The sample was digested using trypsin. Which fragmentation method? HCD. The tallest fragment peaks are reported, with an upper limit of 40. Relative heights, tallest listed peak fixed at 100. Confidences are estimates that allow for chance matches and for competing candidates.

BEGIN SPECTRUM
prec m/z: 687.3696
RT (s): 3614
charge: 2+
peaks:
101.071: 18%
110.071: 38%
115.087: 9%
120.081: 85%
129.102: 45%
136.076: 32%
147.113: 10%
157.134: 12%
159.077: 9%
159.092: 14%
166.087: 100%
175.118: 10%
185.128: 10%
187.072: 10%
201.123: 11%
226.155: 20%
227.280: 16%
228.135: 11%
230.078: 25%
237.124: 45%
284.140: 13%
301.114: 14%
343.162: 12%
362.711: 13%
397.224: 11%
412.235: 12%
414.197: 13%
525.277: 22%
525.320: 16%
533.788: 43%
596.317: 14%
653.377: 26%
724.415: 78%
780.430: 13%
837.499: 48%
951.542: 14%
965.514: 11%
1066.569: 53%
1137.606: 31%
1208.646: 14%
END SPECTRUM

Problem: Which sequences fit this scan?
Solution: KPWLQALNDAAF
Assignment confidence: 90%

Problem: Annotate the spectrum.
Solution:
m/z 166.09: y1
m/z 120.08: F immonium
m/z 724.42: b6
m/z 1066.57: b9
m/z 837.50: b7
m/z 237.12: y2
m/z 533.79: b9^2
m/z 1137.61: b10
m/z 653.38: b5
m/z 230.08: ND internal
m/z 525.28: b9-NH3^2
m/z 226.16: b2
m/z 101.07: Q immonium
m/z 525.32: b4
m/z 159.09: W immonium
m/z 951.54: b8
m/z 1208.65: b11
m/z 301.11: NDA internal
m/z 596.32: b11-NH3^2
m/z 362.71: b6^2
m/z 414.20: ALND internal
m/z 284.14: PW internal
m/z 157.13: AL-CO internal
m/z 412.24: b3
m/z 343.16: LND internal
m/z 228.14: LN internal
m/z 397.22: PWL internal
m/z 187.07: DA internal
m/z 185.13: AL internal
m/z 159.08: DA-CO internal

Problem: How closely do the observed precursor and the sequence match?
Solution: By calculation the m/z is 687.3642, which means an error of +7.8 ppm.